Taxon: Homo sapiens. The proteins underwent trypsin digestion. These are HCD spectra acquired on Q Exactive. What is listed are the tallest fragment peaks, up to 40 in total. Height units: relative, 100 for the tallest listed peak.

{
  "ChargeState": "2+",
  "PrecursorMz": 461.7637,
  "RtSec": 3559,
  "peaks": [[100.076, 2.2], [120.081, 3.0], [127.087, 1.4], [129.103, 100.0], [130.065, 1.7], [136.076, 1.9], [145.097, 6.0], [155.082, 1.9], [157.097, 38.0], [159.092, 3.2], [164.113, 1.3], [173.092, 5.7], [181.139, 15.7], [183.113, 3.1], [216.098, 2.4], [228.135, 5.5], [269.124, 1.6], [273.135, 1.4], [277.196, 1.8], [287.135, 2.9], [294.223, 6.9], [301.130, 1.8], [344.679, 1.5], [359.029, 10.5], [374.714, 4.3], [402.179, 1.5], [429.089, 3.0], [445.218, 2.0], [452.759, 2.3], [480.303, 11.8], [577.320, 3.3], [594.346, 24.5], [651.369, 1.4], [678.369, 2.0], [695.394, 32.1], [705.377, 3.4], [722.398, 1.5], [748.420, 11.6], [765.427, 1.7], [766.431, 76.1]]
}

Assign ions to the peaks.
[(129.103, "a2"), (766.431, "y6"), (157.097, "b2"), (695.394, "y5"), (594.346, "y4"), (181.139, "y1"), (480.303, "y3"), (748.420, "y6-H2O"), (294.223, "y2"), (145.097, "internal-AT-CO"), (173.092, "internal-AT"), (228.135, "b3"), (374.714, "y6-H2O^2"), (577.320, "y4-NH3"), (159.092, "W immonium"), (287.135, "internal-ATN"), (216.098, "internal-TN"), (452.759, "parent-H2O^2"), (678.369, "y5-NH3"), (155.082, "internal-AT-H2O"), (301.130, "internal-NW"), (277.196, "y2-NH3"), (269.124, "internal-ATN-H2O"), (402.179, "internal-TNW"), (273.135, "internal-NW-CO"), (164.113, "y1-NH3")]

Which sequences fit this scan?
GVATNWLR[+6.0201] [99%]

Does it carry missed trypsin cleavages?
No, none.

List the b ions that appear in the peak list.
b2 and b3.

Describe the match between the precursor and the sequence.
Calculation gives m/z 461.7637, hence an error of +0.1 ppm.